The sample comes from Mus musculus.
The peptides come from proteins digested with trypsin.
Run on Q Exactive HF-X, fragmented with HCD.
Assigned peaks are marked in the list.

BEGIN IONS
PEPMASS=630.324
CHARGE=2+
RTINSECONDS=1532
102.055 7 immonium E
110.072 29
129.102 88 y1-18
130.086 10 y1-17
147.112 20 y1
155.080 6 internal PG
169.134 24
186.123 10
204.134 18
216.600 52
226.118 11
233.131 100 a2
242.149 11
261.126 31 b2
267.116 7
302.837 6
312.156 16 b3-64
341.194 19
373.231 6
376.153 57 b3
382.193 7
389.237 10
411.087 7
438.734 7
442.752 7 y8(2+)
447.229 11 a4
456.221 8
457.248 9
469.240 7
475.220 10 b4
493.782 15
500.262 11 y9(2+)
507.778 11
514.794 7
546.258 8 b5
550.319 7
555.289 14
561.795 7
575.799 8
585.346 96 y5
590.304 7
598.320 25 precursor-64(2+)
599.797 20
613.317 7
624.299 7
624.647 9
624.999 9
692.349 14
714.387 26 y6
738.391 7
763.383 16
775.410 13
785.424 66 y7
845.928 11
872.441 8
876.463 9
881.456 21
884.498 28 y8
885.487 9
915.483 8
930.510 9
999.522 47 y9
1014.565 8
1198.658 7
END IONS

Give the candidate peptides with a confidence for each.
  M(ox)IDVAEPGQRK, 0.99
Likely interfering peptide: KANIRNMSVIAHVDHGK [z=3] - y2 204.134, y3 341.194, y4 456.221, y5 555.289, y6 692.349, y7 763.383, y8 876.463, b8 915.483